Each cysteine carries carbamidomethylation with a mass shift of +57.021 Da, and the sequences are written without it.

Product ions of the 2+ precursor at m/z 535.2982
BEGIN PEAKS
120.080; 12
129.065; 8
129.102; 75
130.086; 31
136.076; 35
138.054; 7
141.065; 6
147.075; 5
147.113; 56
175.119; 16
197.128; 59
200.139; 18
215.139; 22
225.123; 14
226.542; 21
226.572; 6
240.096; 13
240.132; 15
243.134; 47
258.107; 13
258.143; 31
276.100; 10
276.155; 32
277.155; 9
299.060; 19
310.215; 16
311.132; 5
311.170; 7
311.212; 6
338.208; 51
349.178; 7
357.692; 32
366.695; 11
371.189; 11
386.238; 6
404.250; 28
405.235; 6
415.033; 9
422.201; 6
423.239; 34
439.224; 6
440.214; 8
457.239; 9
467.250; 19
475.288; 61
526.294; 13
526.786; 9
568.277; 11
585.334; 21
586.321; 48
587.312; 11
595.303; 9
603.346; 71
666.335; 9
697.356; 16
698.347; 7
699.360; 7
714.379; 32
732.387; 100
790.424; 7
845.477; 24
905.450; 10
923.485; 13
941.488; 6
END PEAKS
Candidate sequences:
#1 (-17.03)-QLLEQAKEK (very high)
Modifications: cyclisation to pyroglutamate on the N-terminus | Theoretical neutral mass: 1068.5815 Da | Error: +0.3 ppm | Cleavages seen: 7 of 8 | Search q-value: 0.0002 | Protein: Phosphoglycerate kinase (pgk, A0ABX5QUW8) | Taxon: Fervidobacterium changbaicum | Measured neutral mass: 1068.582 Da | Residues the ladder does not order: Q1-L2
What each peak is:
147.113  y1
276.155  y2
404.250  y3
475.288  y4
603.346  y5
732.387  y6
366.695  y6++
845.477  y7
423.239  y7++
225.123  b2
338.208  b3
467.250  b4
595.303  b5
923.485  b8
129.102  y1-H2O
130.086  y1-NH3
258.143  y2-H2O
386.238  y3-H2O
585.334  y5-H2O
586.321  y5-NH3
714.379  y6-H2O
357.692  y6-H2O++
197.128  a2
310.215  a3
526.294  precursor-H2O++
526.786  precursor-NH3++
200.139  int AK
215.139  int LE-CO
240.096  int EQ-H2O
243.134  int LE
258.107  int EQ
371.189  int LEQ
457.239  int EQAK

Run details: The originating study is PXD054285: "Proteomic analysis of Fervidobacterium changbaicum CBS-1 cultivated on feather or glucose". Origin (species): Fervidobacterium changbaicum. Recorded for this sample: strain: CBS-1; genome: CP026721. Peptides were generated by digestion with trypsin. Spectrometer: Orbitrap Exploris 480.